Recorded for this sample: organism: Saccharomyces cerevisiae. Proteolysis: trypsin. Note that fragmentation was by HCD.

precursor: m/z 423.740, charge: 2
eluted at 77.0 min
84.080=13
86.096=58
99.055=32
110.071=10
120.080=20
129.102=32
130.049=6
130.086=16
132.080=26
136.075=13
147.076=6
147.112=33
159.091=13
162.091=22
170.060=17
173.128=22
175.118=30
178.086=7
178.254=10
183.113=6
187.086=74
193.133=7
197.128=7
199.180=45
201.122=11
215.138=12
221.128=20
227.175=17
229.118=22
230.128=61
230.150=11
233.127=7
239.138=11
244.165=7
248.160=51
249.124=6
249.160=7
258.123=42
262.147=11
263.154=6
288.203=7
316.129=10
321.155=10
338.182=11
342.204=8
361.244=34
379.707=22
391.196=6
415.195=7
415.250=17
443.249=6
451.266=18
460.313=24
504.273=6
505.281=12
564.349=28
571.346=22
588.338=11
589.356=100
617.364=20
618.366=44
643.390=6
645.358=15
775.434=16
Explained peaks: y5 589.356, a2 230.128, imm(L/I) 86.096, y2 248.160, b2 258.123, y3 361.244, y1 147.112, y1-H2O 129.102, y4 460.313, y5-H2O 571.346, y6-NH3++ 379.707, y6 775.434, y1-NH3 130.086, imm(W) 159.091, imm(K-NH3) 84.080, y2-H2O 230.150, int(EVL) 342.204, int(WEV) 415.195, int(EVLT) 443.249
Shortlist:
1. AWEVLTK | very strong
Formula: C40H63N9O11 | Matched intensity: 44% | Bond coverage: 6 of 6 | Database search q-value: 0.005 | Measured neutral mass: 845.465 Da | Residues whose order the peaks leave open: none